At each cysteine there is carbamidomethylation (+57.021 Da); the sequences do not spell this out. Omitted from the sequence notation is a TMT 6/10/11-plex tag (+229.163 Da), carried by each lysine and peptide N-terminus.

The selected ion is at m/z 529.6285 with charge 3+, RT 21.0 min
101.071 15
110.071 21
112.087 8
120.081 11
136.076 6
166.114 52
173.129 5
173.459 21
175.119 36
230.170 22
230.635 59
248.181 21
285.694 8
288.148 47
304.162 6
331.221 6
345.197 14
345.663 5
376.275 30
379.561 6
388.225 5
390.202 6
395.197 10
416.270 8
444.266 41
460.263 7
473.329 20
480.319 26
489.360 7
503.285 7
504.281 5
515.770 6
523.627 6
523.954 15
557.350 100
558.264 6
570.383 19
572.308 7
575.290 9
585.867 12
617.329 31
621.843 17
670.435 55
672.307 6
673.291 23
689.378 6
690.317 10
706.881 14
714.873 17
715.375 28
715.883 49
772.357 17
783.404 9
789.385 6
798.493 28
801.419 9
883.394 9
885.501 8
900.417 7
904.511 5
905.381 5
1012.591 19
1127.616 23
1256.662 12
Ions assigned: 101.071 is imm(Q), 112.087 is imm(R-NH3), 166.114 is y2++, 175.119 is y1, 230.170 is whole tag, 230.635 is y3++, 288.148 is y4++, 331.221 is y2, 345.197 is b1, 345.663 is y5++, 395.197 is y6++, 416.270 is a2, 444.266 is b2, 460.263 is y3, 515.770 is y8++, 523.627 is parent-H2O+++, 523.954 is parent-NH3+++, 557.350 is b3, 558.264 is y4-NH3, 572.308 is y9++, 575.290 is y4, 621.843 is y10++, 670.435 is b4, 672.307 is y5-H2O, 673.291 is y5-NH3, 690.317 is y5, 706.881 is b10++, 772.357 is y6-NH3, 789.385 is y6, 798.493 is b5, 900.417 is y7-NH3, 1012.591 is b7, 1127.616 is b8, 1256.662 is b9
Likeliest peptide: DVLLQVDDERR
Match confidence: 99%
PTMs: only the fixed ones
Formula: C64[13C]4H116N19[15N]O23
Theoretical neutral mass: 1585.8627 Da
Error: +0.6 ppm
Share of listed intensity explained: 63%
Bond coverage: 10 of 10
Protein match: Myosin-9 (MYH9, P35579)
Residues: 1846-1856
Species: Homo sapiens
Neutral mass: 1585.864 Da
Order not fixed by the main ion series: none

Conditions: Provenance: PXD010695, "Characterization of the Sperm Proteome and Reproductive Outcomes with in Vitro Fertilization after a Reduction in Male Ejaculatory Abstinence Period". The biological source of the sample is Homo sapiens. Experimental condition: material: sperm from semen; clinical group: normal. The enzyme used for digestion was trypsin. Spectra from Orbitrap Fusion, fragmentation method HCD.